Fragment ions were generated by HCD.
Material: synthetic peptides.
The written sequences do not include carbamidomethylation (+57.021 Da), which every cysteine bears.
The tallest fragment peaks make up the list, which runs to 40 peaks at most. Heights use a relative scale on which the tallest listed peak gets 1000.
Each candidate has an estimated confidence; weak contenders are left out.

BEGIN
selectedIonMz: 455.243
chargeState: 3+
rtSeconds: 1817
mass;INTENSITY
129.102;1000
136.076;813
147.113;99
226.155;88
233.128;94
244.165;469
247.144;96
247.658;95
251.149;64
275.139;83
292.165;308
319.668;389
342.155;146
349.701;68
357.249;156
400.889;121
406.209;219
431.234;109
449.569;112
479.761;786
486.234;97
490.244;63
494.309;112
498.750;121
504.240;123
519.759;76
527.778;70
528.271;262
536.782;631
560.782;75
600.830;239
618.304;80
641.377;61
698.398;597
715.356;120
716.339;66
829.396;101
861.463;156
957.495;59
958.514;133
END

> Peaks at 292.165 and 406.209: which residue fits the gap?
Observed 114.044, residue mass 114.043, matched to asparagine (N).

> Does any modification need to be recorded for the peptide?
No reportable modification.

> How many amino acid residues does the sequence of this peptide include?
The peptide has 11 residues.

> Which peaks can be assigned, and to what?
mz,ion
147.113,y1
244.165,y2
357.249,y3
494.309,y4
247.658,y4^2
641.377,y5
698.398,y6
349.701,y6^2
861.463,y7
431.234,y7^2
958.514,y8
479.761,y8^2
536.782,y9^2
600.830,y10^2
400.889,y10^3
292.165,b2
406.209,b3
504.240,b8^2
560.782,b9^2
129.102,y1-18
226.155,y2-18
528.271,y9-17^2
275.139,b2-17
486.234,b4-17
449.569,prec-17^3
251.149,HL internal
342.155,GFH internal
715.356,PYGFHL internal
136.076,immonium Y

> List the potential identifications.
YKNPYGFHLPK
Probability: 0.99